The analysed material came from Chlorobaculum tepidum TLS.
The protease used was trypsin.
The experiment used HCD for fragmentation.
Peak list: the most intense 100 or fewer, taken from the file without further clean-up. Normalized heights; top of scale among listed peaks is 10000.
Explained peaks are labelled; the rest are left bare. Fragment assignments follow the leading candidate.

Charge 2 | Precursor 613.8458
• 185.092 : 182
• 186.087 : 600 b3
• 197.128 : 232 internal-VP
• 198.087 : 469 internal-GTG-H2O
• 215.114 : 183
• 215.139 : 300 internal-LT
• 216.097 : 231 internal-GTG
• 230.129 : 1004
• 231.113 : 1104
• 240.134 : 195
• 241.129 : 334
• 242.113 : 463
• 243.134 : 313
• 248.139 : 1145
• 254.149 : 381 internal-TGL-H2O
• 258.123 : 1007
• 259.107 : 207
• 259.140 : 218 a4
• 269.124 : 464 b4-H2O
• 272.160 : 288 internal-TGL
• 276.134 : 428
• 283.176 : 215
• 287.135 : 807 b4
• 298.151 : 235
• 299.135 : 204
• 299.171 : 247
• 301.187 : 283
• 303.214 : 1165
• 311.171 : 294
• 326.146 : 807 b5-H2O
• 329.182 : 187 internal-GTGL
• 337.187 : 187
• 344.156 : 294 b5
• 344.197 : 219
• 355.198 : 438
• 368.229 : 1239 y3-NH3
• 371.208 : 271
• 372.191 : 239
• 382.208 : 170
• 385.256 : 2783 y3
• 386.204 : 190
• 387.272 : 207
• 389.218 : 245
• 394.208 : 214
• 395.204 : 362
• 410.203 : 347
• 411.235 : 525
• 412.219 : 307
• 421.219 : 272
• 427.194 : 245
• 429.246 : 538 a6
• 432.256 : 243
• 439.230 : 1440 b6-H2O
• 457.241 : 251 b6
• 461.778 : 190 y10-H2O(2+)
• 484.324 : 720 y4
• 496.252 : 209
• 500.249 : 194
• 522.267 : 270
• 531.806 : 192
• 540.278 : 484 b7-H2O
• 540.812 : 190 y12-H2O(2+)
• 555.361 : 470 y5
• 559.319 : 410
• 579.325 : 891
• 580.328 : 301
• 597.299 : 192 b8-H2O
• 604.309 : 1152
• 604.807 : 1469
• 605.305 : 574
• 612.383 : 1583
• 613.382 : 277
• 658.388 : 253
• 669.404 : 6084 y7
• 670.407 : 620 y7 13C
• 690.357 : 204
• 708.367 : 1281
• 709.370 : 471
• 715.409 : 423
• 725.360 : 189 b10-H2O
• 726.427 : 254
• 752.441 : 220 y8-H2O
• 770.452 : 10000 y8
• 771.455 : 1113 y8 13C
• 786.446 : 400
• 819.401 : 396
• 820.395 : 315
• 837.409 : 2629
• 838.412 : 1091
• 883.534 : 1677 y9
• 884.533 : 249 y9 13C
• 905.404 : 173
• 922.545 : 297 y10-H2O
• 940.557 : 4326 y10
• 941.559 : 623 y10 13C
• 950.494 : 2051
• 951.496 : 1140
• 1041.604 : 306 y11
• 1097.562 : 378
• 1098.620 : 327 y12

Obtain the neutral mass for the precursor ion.
1225.677 Da, from (m/z − 1.00728) × 2.

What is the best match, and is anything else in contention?
#1 GAGTGLTGGAVPLR (confidence 0.99)